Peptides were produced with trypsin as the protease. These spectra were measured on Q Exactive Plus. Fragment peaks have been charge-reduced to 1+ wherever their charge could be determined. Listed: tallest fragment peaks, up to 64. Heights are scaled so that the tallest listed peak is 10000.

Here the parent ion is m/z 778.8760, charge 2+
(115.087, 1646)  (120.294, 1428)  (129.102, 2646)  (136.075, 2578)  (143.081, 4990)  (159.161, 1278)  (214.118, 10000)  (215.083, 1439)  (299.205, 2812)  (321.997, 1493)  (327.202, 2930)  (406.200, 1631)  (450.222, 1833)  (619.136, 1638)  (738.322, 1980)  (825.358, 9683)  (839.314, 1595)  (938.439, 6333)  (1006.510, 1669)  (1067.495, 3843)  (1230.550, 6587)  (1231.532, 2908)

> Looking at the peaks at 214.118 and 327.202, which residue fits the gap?
It works out to 113.084, which fits leucine or isoleucine (L/I) (residue mass 113.084).

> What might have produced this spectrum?
AAAIYELSSSNSESK (confident, 99%)

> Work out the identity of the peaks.
y4 = 450.22, y7 = 738.32, y8 = 825.36, y9 = 938.44, y10 = 1067.50, y11 = 1230.55, b2 = 143.08, b3 = 214.12, b4 = 327.20, y1-H2O = 129.10, a2 = 115.09, a4 = 299.21, int(IYE) = 406.20, imm Y = 136.08

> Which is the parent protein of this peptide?
Tetratricopeptide repeat-containing protein (SAMN05444388_1117, A0A1M5T6F1), residues 402 to 416.